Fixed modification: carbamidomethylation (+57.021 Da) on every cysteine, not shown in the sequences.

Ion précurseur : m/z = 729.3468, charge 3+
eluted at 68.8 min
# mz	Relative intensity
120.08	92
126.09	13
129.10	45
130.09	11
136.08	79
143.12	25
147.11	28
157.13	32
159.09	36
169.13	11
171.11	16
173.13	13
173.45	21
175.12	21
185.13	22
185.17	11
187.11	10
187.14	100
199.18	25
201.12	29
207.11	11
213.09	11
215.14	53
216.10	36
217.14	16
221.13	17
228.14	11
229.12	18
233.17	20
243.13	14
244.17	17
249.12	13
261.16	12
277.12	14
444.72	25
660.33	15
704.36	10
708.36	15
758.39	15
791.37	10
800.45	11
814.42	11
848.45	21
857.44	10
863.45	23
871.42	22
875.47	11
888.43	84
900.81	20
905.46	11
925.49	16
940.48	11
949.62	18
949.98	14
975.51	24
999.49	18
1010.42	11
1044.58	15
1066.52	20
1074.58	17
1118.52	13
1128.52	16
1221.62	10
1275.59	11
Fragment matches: y(1) (175.12) | y(6) (660.33) | y(7) (791.37) | y(8) (888.43) | y(8)^2 (444.72) | y(10) (1118.52) | b(7) (758.39) | b(8) (905.46) | a(2) (217.14) | imm. F (120.08) | imm. Y (136.08)
Peptide: LMQASNLFYTEPMVDAAER (0.90)
Error: +0.1 ppm
Matched intensity: 27%
Cleavages seen: 7 of 18
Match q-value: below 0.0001
Observed mass: 2185.019 Da

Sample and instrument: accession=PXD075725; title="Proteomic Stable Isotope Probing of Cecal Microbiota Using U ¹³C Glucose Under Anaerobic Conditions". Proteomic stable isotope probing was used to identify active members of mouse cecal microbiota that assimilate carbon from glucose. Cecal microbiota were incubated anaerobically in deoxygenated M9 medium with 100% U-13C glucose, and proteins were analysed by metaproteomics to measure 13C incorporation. Sample details: organism: mouse cecal microbiota; treatment: 100% U-13C glucose labelling; medium: deoxygenated M9 medium with 0.3 g/L sodium thioglycolate; setting: anaerobic incubation. Proteins were proteolysed with trypsin. Fragmentation was carried out by HCD, with Orbitrap Fusion Lumos as the instrument.